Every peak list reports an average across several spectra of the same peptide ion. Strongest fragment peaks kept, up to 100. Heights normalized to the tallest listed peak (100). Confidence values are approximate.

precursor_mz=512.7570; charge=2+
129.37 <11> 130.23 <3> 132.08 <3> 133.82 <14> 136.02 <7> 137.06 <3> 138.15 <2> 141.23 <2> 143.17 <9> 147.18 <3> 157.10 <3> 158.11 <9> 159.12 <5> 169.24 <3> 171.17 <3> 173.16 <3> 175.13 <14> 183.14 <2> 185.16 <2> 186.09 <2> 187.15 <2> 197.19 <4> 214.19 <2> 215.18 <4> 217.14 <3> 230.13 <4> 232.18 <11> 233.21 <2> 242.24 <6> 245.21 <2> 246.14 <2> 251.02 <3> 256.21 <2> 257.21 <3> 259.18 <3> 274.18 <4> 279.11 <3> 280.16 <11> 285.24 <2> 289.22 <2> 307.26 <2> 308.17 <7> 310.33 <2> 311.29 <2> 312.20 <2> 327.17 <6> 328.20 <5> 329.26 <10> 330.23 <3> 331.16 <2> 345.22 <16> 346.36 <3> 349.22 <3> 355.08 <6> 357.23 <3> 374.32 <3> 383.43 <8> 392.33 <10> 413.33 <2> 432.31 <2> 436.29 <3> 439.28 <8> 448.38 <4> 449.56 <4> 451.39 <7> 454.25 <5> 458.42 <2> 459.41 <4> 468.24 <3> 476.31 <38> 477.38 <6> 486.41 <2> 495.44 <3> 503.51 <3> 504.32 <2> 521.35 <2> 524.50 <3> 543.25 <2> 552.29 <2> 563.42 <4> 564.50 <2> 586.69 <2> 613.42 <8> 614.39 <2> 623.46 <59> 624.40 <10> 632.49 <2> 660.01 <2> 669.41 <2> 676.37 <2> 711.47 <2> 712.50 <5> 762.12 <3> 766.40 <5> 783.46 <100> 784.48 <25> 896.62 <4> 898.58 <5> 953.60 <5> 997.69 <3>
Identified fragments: {"175.13": "y1", "232.18": "y2", "345.22": "y3", "476.31": "y4", "623.46": "y5", "783.46": "y6", "392.33": "y6 2+", "953.60": "y8", "242.24": "b3", "158.11": "y1-NH3", "215.18": "y2-NH3", "766.40": "y6-NH3", "624.40": "y5 isotope", "784.48": "y6 isotope"}
Best candidate: AGIC[Carbamidomethyl]FMLGR (0.99)
Modified residues: carbamidomethylation on C4
Elemental formula: C44H73N13O11S2
Calculated monoisotopic mass: 1023.4994 Da
Explained intensity: 49%
Backbone bonds with an ion: 7 of 8
Order not shown by the fragments: G2-I3

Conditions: The sample derives from Zea mays. Dissociation method: HCD. Fragment m/z values are accurate only to about 0.5.